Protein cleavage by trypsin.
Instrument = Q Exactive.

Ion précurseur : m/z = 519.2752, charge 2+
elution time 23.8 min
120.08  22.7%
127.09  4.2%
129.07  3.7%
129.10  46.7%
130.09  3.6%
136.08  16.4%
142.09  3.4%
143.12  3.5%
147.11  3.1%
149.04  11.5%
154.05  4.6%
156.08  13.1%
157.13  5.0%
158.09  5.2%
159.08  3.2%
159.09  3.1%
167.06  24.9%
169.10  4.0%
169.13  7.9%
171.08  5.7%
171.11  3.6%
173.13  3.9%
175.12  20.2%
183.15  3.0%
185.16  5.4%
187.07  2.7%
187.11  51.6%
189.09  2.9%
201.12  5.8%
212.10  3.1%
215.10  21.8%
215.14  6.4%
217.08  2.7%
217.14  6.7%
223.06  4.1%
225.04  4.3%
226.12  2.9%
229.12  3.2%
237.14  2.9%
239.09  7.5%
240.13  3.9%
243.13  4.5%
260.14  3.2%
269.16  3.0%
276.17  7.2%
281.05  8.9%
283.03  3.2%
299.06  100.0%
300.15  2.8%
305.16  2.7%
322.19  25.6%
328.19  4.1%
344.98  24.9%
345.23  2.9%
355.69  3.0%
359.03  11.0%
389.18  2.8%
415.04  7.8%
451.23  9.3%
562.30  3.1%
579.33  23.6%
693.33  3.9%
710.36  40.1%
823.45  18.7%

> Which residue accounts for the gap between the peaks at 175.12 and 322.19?
Spacing 147.07 -> phenylalanine (F), residue mass 147.07.

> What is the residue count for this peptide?
A total of 8 residues.

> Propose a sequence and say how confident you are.
DVIMKEFR
Probability correct: 99%

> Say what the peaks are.
imm(F) at 120.08, y1-NH3 at 158.09, y1 at 175.12, a2 at 187.11, b2 at 215.10, y2-NH3 at 305.16, y2 at 322.19, b3 at 328.19, y5 2+ at 355.69, int MKE at 389.18, y3 at 451.23, y4-NH3 at 562.30, y4 at 579.33, y5-NH3 at 693.33, y5 at 710.36, y6 at 823.45